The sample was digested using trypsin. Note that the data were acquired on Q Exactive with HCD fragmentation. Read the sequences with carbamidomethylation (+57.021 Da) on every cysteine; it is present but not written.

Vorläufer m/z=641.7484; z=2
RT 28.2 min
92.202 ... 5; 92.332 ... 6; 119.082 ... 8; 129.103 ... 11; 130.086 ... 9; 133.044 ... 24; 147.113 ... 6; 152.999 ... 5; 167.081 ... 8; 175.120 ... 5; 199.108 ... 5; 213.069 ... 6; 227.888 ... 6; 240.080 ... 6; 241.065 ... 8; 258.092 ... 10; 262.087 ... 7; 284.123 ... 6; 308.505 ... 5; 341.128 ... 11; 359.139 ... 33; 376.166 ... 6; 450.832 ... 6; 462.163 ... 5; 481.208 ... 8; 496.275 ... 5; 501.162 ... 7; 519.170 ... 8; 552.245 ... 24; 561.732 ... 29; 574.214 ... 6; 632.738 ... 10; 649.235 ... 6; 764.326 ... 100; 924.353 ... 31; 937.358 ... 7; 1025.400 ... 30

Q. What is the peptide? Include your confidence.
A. CPTCPDACSSK
Match confidence: 0.99
Alternative assignments: n/a

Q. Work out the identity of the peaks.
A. 764.326 y7, 359.139 b3, 924.353 y8, 1025.400 y9, 561.732 y10^2, 552.245 y5, 133.044 a1, 129.103 y1-H2O, 341.128 b3-H2O, 632.738 prec-H2O^2, 258.092 b2, 130.086 y1-NH3, 519.170 b4, 481.208 y4, 501.162 b4-H2O, 262.087 internal TC, 240.080 b2-H2O, 284.123 internal PDA, 147.113 y1, 199.108 internal PT

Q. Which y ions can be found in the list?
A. y1, y4, y5, y7, y8, y9 and y10.

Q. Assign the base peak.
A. It is y7 at m/z 764.326: the last 7 residues (PDACSSK), charge 1+.

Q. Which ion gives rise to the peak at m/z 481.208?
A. The peak at m/z 481.208 is y4: the last 4 residues (CSSK), charge 1+.